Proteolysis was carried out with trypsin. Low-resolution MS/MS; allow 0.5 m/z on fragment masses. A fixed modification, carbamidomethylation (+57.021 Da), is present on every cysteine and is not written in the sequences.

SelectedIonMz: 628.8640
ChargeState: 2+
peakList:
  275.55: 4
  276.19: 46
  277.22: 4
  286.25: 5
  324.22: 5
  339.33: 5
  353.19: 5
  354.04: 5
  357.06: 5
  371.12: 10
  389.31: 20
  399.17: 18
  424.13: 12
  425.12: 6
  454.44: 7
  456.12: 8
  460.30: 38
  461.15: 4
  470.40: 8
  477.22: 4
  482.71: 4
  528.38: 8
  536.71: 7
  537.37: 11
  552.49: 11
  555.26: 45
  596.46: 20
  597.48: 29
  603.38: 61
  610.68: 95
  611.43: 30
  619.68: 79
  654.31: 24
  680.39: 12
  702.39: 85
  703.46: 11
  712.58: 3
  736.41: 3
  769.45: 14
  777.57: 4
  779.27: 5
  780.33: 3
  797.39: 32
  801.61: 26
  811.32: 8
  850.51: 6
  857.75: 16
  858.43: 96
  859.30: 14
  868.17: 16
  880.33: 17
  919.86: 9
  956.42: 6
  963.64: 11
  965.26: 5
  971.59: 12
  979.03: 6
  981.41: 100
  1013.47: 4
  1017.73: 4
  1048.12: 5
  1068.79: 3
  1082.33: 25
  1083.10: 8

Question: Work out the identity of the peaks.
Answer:
y2 +TR 276.19
y3 +L 389.31
y4 +A 460.30
y5 +E[Methyl] 603.38
y6 +V 702.39
y7 +V 801.61
y8 +G 858.43
y9 +I 971.59
b3 +GDL 286.25
b4 +I 399.17
b5 +G 456.12
b6 +V 555.26
b7 +V 654.31
b8 +E[Methyl] 797.39
b10 +AL 981.41
b11 +T 1082.33
b6-18 537.37
b8-18 779.27
b9-18 850.51
b10-18 963.64
a4 or y3-18 371.12
precursor-18^2+ 619.68
y4 13C 461.15
y6 13C 703.46
y8 13C 859.30

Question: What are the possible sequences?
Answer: {"GDLIGVVE[Methyl]ALTR": "probable, 90%"}

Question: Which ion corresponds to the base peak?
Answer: The ion at m/z 981.41 is b10, corresponding to the first 10 residues (GDLIGVVEAL), charge 1+.

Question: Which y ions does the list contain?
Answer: y2, y3, y4, y5, y6, y7, y8 and y9.